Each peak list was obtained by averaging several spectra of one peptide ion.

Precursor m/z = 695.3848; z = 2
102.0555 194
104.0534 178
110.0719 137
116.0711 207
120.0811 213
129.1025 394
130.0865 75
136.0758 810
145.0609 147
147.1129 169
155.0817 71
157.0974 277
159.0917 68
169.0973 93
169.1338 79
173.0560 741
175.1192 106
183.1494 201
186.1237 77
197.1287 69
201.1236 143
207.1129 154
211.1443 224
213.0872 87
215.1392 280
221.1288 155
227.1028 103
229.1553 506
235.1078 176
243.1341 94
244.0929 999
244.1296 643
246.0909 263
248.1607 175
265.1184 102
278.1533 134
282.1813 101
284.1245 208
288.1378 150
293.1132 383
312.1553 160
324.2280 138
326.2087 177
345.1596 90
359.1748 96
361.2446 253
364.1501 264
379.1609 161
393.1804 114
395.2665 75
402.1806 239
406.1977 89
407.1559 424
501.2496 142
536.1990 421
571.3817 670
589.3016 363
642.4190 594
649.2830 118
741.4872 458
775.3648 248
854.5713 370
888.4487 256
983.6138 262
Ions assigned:
| m/z | ion |
|---|---|
| 147.11 | y1 |
| 248.16 | y2 |
| 361.24 | y3 |
| 571.38 | y5 |
| 642.42 | y6 |
| 741.49 | y7 |
| 854.57 | y8 |
| 983.61 | y9 |
| 173.06 | b1 |
| 244.09 | b2 |
| 407.16 | b3 |
| 536.20 | b4 |
| 649.28 | b5 |
| 129.10 | y1-H2O |
| 130.09 | y1-NH3 |
| 145.06 | a1 |
| 379.16 | a3 |
| 169.10 | AP internal |
| 183.15 | PI-CO internal |
| 197.13 | LT-H2O internal |
| 207.11 | AY-CO internal |
| 211.14 | PI internal |
| 215.14 | LT internal |
| 235.11 | AY internal |
| 243.13 | EL internal |
| 265.12 | YE-CO internal |
| 282.18 | API internal |
| 293.11 | YE internal |
| 324.23 | PIL internal |
| 364.15 | AYE internal |
| 395.27 | APIL internal |
| 406.20 | YEL internal |
| 102.06 | immonium E |
| 136.08 | immonium Y |
Top hit: [Carbamyl]-EAYELVAPILTK
Confidence in the match: 99%
PTMs: carbamylation on the N-terminus; Calculated mass: 1388.7551 Da; Intensity explained: 63%; Protein: 6-phosphogluconate dehydrogenase, decarboxylating (gnd, P00350); Protein positions: 147-158

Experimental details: Sample organism: Escherichia coli. Tandem mass spectra were obtained by HCD.